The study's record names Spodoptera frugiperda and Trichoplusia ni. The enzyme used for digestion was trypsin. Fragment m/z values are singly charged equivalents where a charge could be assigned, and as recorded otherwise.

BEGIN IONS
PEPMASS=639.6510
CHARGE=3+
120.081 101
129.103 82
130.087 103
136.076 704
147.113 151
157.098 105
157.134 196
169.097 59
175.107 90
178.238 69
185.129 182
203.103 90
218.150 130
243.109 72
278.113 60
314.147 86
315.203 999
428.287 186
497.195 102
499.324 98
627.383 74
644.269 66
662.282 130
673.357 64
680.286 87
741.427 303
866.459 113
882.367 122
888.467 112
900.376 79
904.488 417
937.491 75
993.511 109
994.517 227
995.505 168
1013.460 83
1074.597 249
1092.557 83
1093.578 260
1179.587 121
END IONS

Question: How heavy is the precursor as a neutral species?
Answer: Applying (m/z − 1.00728) × 3 yields 1915.931 Da.

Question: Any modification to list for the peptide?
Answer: Modifications to report: none.

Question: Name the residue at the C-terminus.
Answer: Lysine, i.e. K.

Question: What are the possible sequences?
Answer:
1. TTGGESFYGLYNQALPAK, 99%

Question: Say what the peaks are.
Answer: y3 at 315.203, imm Y at 136.076, y8 at 904.488, y7 at 741.427, y10 at 1074.597, internal AL-CO at 157.134, y4 at 428.287, internal AL at 185.129, y1 at 147.113, y2 at 218.150, b7-H2O at 662.282, b9-H2O at 882.367, y1-NH3 at 130.087, imm F at 120.081, y5 at 499.324, a2 at 175.107, b2 at 203.103, b7 at 680.286, internal NQA at 314.147, b10 at 1013.460, y1-H2O at 129.103, b9 at 900.376, y6 at 627.383, internal NQ at 243.109, internal YN at 278.113, internal PA at 169.097

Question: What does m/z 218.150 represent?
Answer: The signal at m/z 218.150 is annotated y2: the last 2 residues (AK), charge 1+.

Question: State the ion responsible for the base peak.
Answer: The ion at m/z 315.203 is y3, corresponding to the last 3 residues (PAK), charge 1+.